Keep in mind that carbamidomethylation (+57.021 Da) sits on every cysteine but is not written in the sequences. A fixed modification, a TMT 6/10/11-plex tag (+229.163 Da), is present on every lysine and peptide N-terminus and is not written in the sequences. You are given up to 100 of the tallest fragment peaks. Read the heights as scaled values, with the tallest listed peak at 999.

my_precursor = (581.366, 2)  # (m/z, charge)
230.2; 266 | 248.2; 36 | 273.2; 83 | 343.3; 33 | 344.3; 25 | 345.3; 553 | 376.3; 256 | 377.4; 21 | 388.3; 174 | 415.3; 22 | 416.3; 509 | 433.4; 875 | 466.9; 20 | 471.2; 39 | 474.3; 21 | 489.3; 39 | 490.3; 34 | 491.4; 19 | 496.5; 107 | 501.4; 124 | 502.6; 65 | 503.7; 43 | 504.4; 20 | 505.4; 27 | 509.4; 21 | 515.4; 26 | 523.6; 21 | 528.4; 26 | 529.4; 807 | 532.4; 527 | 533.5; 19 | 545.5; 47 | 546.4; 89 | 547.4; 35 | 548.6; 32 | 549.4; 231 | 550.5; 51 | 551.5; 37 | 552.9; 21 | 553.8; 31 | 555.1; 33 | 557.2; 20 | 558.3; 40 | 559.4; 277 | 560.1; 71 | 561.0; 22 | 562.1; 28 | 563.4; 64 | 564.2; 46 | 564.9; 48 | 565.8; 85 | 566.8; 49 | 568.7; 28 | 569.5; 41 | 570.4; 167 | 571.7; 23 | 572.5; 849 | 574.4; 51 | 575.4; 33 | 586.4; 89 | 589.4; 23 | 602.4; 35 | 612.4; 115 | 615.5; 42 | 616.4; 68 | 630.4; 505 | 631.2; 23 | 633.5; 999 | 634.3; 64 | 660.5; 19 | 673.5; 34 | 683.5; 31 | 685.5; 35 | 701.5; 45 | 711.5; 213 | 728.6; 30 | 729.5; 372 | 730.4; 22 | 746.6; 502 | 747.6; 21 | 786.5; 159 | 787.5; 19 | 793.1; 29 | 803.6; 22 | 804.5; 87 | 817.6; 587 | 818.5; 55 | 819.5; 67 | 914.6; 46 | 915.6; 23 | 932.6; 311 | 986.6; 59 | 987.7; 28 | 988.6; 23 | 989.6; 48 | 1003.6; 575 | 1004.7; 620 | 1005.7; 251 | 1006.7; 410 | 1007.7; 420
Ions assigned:
  633.5 y4
  433.4 y2
  572.5 parent-18(2+)
  529.4 b3
  817.6 y6
  345.3 b1
  532.4 y3
  416.3 b2
  630.4 b4
  746.6 y5
  729.5 b5
  376.3 y1
  711.5 b5-18
  388.3 a2
  786.5 b6
  501.4 a3
  612.4 b4-18
  634.3 y4 isotope
  818.5 y6 isotope
  701.5 a5
  615.5 y4-18
  728.6 y5-18
  515.4 y3-17
  631.2 b4 isotope
  730.4 b5 isotope
  377.4 y1 isotope
  747.6 y5 isotope
  533.5 y3 isotope
  787.5 b6 isotope
Top hit: DALTVGK
P(correct): 0.99
Chemical formula: C46[13C]8H94N10[15N]2O15
Protein match: Phosphatidylinositol 4,5-bisphosphate 3-kinase catalytic subunit gamma isoform (PIK3CG, P48736)
Position in protein: 1053-1059
Protein's organism: Homo sapiens

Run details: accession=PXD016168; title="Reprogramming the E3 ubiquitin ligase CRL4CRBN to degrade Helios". The biological material was derived from Homo sapiens. The sample: run type: fraction series; strain: Jurkat; material: cells; health: T-cell acute lymphoblastic leukemia cell line; time: 4 hours; tmt channels: vehicle (DMSO) x3, ALV1 1 µM, ALV2 1 µM; fraction: 12. Proteolysis: trypsin. Spectra were recorded on Orbitrap Fusion Lumos using CID fragmentation. Fragments were measured at unit resolution, so match them within 0.5 m/z.